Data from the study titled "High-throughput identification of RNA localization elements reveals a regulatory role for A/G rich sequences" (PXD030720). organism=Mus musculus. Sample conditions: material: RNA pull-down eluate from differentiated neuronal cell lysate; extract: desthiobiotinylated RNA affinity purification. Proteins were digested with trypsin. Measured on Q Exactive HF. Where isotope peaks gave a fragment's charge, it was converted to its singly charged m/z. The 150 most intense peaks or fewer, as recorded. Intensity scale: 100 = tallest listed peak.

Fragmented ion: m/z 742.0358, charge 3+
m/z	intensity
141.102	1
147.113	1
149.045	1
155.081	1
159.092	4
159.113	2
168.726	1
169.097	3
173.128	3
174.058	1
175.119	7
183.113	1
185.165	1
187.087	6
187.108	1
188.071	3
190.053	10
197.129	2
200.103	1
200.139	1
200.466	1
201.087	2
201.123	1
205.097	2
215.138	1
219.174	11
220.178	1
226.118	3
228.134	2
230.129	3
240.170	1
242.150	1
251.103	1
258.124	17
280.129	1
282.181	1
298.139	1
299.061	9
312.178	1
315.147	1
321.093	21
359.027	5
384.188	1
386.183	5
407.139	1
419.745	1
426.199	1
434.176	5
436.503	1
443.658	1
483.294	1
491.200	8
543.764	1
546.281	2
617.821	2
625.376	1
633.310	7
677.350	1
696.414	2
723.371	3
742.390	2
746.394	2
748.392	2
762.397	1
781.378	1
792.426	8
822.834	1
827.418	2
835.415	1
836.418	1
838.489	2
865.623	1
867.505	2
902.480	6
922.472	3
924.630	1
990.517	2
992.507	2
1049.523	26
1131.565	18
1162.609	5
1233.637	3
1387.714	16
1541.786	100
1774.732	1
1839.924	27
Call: AWQPAEPGPGPFSGVLSSFHR (prob. 99%)
Chemical formula: C103H146N28O28
Calculated mass: 2223.0861 Da
Error: -0.3 ppm
Matched intensity: 46%
Bond coverage: 12 of 20
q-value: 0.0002
Source protein: Paired mesoderm homeobox protein 2A (Phox2a, Q62066)
Residues: 249-269
Protein's organism: Mus musculus
Measured neutral mass: 2223.086 Da
Order not fixed by the main ion series: A1-W2, P4-E6, P7-G8, P9-G10, P11-S13, G14-V15
Fragment annotation: 141.10 [internal PA-28] | 155.08 [internal PG] | 159.09 [imm(W)] | 169.10 [internal PA] | 173.13 [internal LS-28] | 175.12 [y1] | 183.11 [internal LS-18] | 201.09 [internal AE] | 201.12 [internal LS] | 226.12 [internal QP] | 230.13 [y3(2+)] | 258.12 [b2] | 280.13 [internal PAE-18] | 298.14 [internal PAE] | 312.18 [y2] | 315.15 [internal WQ] | 386.18 [b3] | 426.20 [internal QPAE] | 546.28 [y4] | 633.31 [y5] | 746.39 [y6] | 762.40 [y15-18(2+)] | 902.48 [y8] | 1233.64 [y11] | 1387.71 [y13] | 1541.79 [y15]